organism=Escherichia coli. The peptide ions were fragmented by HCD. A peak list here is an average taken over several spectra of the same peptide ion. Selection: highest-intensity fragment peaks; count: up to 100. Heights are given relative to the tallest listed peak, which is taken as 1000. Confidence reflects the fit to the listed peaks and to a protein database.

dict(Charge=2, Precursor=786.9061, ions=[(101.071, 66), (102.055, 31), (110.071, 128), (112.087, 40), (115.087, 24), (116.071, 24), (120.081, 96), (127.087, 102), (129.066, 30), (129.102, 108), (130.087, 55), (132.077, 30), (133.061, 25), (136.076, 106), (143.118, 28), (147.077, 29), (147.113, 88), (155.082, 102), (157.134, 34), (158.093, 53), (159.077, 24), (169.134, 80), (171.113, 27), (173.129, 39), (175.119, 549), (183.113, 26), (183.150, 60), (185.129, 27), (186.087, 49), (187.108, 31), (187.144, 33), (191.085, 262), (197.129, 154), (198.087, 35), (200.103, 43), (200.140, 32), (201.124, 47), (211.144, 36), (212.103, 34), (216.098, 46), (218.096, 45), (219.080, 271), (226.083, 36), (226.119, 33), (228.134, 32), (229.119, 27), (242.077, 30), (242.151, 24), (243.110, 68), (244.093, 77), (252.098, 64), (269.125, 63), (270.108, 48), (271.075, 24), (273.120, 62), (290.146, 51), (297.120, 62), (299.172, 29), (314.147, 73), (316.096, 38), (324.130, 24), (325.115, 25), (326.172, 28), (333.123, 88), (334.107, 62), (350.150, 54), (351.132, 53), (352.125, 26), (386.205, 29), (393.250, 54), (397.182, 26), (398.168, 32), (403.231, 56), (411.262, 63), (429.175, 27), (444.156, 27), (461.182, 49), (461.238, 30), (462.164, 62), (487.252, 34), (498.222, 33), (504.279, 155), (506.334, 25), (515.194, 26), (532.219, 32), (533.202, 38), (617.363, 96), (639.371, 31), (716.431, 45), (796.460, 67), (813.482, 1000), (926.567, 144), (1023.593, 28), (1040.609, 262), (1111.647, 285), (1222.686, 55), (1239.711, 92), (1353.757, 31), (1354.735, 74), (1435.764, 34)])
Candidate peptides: {"M[Oxidation]AN[Deamidated]QANIPVITLDR": 0.99}
Formula: C66H113N19O23S
Bond coverage: 12 of 13
From protein: Ribose import binding protein RbsB (rbsB, P02925)
Position in protein: 102-115
Protein's organism: Escherichia coli
Peak assignments: 175.119 is y1 | 290.146 is y2 | 403.231 is y3 | 504.279 is y4 | 617.363 is y5 | 716.431 is y6 | 813.482 is y7 | 926.567 is y8 | 1040.609 is y9 | 1111.647 is y10 | 1239.711 is y11 | 1354.735 is y12 | 219.080 is b2 | 334.107 is b3 | 462.164 is b4 | 533.202 is b5 | 158.093 is y1-NH3 | 273.120 is y2-NH3 | 386.205 is y3-NH3 | 487.252 is y4-NH3 | 796.460 is y7-NH3 | 1023.593 is y9-NH3 | 1222.686 is y11-NH3 | 155.082 is b2-CH4SO | 270.108 is b3-CH4SO | 316.096 is b3-H2O | 398.168 is b4-CH4SO | 444.156 is b4-H2O | 515.194 is b5-H2O | 191.085 is a2 | 169.134 is internal-PV-CO | 183.150 is internal-IP-CO | 186.087 is internal-AN | 197.129 is internal-PV | 200.103 is internal-QA | 200.140 is internal-NI-CO | 201.124 is internal-LD-CO | 211.144 is internal-IP | 216.098 is internal-N[Deamidated]Q-CO | 228.134 is internal-NI | 229.119 is internal-LD | 244.093 is internal-N[Deamidated]Q | 299.172 is internal-ANI | 314.147 is internal-QAN | 411.262 is internal-PVIT | 429.175 is internal-N[Deamidated]QAN | 639.371 is internal-PVITLD | 101.071 is Q immonium | 112.087 is R-NH3 immonium